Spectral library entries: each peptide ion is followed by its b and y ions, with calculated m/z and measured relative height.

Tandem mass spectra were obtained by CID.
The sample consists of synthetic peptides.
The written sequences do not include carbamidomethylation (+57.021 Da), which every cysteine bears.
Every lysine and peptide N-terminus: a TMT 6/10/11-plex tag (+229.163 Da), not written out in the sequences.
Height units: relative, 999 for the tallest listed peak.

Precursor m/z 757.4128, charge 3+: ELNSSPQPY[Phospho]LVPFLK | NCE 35
359.213 / 20 "b1"
367.244 / 190 "y4++"
376.276 / 140 "y1"
472.297 / 20 "b2"
473.320 / 20 "y6++"
489.360 / 140 "y2"
586.340 / 40 "b3"
594.835 / 10 "y7++"
636.428 / 50 "y3"
643.362 / 699 "y8++"
673.372 / 40 "b4"
707.391 / 50 "y9++"
733.481 / 999 "y4"
760.404 / 50 "b5"
832.549 / 50 "y5"
842.949 / 10 "y12++"
945.633 / 260 "y6"
985.515 / 539 "b7"
1188.663 / 10 "y7"
1285.716 / 20 "y8"
1537.750 / 70 "b11"

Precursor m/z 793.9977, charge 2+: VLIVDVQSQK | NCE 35
329.239 / 390 "b1"
376.276 / 160 "y1"
442.323 / 569 "b2"
504.334 / 110 "y2"
555.407 / 649 "b3"
573.340 / 10 "y8++"
591.366 / 350 "y3"
629.882 / 20 "y9++"
654.475 / 460 "b4"
719.425 / 300 "y4"
769.502 / 959 "b5"
818.493 / 999 "y5"
868.570 / 320 "b6"
933.520 / 679 "y6"
996.629 / 190 "b7"
1032.589 / 769 "y7"
1083.661 / 90 "b8"
1145.673 / 400 "y8"
1211.720 / 80 "b9"
1258.757 / 649 "y9"

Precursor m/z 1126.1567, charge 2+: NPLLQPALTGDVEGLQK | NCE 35
344.213 / 110 "b1"
376.276 / 60 "y1"
441.266 / 70 "b2"
504.334 / 60 "y2"
537.803 / 20 "y8++"
554.350 / 230 "b3"
617.418 / 20 "y3"
667.434 / 320 "b4"
674.440 / 160 "y4"
728.914 / 10 "y12++"
795.493 / 729 "b5"
803.482 / 70 "y5"
849.485 / 10 "y14++"
902.551 / 260 "y6"
954.554 / 120 "y16++"
963.582 / 70 "b7"
1017.578 / 50 "y7"
1074.599 / 140 "y8"
1076.667 / 80 "b8"
1175.647 / 140 "y9"
1177.714 / 50 "b9"
1234.736 / 20 "b10"
1288.731 / 80 "y10"
1349.763 / 110 "b11"
1359.768 / 50 "y11"
1448.831 / 20 "b12"
1456.821 / 999 "y12"
1577.874 / 80 "b13"
1584.879 / 120 "y13"
1634.895 / 10 "b14"
1697.964 / 60 "y14"
1747.979 / 20 "b15"
1876.038 / 30 "b16"
1908.100 / 100 "y16"

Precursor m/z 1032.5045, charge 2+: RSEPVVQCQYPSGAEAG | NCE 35
386.271 / 40 "b1"
473.303 / 40 "b2"
588.262 / 340 "y7"
602.346 / 230 "b3"
657.345 / 80 "b9++"
699.399 / 40 "b4"
738.877 / 210 "b10++"
751.326 / 130 "y8"
787.403 / 50 "b11++"
798.467 / 160 "b5"
830.919 / 120 "b12++"
859.430 / 130 "b13++"
879.384 / 30 "y9"
894.949 / 330 "b14++"
897.536 / 280 "b6"
959.470 / 999 "b15++"
994.989 / 609 "b16++"
1025.594 / 60 "b7"
1167.474 / 70 "y11"
1185.625 / 50 "b8"
1266.542 / 30 "y12"
1313.683 / 190 "b9"
1462.663 / 150 "y14"
1476.747 / 739 "b10"
1660.831 / 20 "b12"
1717.853 / 10 "b13"
1788.890 / 20 "b14"